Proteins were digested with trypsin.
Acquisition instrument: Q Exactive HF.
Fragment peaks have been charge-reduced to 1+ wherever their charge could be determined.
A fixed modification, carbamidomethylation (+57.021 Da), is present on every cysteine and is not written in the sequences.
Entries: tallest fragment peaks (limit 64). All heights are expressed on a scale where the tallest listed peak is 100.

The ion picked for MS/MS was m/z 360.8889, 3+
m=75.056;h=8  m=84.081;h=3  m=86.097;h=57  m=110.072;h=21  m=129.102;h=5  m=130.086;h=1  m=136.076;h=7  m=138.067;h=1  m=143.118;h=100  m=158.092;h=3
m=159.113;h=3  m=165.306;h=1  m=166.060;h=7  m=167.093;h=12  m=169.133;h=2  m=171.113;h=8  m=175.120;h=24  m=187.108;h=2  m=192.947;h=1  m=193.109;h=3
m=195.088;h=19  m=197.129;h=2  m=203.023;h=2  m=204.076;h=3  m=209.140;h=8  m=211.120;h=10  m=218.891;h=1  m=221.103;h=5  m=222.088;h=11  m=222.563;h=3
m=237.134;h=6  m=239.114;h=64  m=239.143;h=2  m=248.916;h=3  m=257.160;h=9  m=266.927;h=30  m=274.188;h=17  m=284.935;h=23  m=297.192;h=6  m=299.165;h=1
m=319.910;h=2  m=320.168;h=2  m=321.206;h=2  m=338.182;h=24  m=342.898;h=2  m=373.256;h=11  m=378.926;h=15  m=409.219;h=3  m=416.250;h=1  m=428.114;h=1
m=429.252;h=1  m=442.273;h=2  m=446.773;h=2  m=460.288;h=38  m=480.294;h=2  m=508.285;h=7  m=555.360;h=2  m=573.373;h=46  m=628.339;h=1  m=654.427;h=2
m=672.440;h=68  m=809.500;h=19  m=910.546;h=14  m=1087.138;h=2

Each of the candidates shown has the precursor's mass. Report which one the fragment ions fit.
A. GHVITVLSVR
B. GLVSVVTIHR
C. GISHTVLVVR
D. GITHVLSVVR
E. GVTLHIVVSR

Answer: D
Matches among the b and y ions: 5 for A, 4 for B, 5 for C, 11 for D and 4 for E.

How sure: 99%
Assignments:
ion	m/z
imm L/I	86.097
imm H	110.072
a2	143.118
y1-NH3	158.092
SV-CO internal	159.113
b2	171.113
y1	175.120
SV internal	187.108
HV-CO internal	209.140
TH-CO internal	211.120
TH-H2O internal	221.103
HV internal	237.134
TH internal	239.114
y2-NH3	257.160
y2	274.188
THV internal	338.182
y3	373.256
b4	409.219
y4-H2O	442.273
y8-H2O^2+	446.773
y4	460.288
a5	480.294
b5	508.285
y5-H2O	555.360
y5	573.373
y6-H2O	654.427
y6	672.440
y7	809.500
y8	910.546